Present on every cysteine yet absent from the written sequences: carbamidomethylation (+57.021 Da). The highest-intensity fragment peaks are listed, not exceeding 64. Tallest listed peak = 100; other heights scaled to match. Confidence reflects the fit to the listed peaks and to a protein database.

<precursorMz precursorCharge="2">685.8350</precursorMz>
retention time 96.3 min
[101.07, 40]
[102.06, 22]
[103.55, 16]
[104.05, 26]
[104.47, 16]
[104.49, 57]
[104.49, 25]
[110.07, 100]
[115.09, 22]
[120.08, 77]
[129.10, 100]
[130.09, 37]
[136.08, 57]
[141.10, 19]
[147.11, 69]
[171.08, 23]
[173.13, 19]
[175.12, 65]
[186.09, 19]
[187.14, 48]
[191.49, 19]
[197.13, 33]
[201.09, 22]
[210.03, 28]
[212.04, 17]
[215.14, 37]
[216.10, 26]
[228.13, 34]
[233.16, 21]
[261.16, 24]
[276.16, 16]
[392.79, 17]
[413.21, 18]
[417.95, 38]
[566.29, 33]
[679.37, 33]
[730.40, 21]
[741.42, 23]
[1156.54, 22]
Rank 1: ITNSEM[Oxidation]ISNFAK
Confidence: fairly high, 90%
Elemental formula: C58H95N15O21S
Intensity explained: 40%
Bonds covered: 4 of 11
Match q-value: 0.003
Organism: Bordetella bronchiseptica
Peak identities: 147.11: y1; 566.29: y5; 679.37: y6; 1156.54: y10; 215.14: b2; 129.10: y1-H2O; 130.09: y1-NH3; 197.13: b2-H2O; 187.14: a2; 102.06: E immonium; 104.05: M immonium; 120.08: F immonium

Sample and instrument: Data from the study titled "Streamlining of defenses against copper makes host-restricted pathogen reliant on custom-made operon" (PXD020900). Material from Bordetella bronchiseptica was analysed. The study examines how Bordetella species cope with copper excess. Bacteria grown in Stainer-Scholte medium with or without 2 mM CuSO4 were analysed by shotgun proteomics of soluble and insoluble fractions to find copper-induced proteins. Conditions of this sample: material: cells; medium: Stainer-Scholte medium. Cleavage enzyme: trypsin. Note that the instrument was Q Exactive.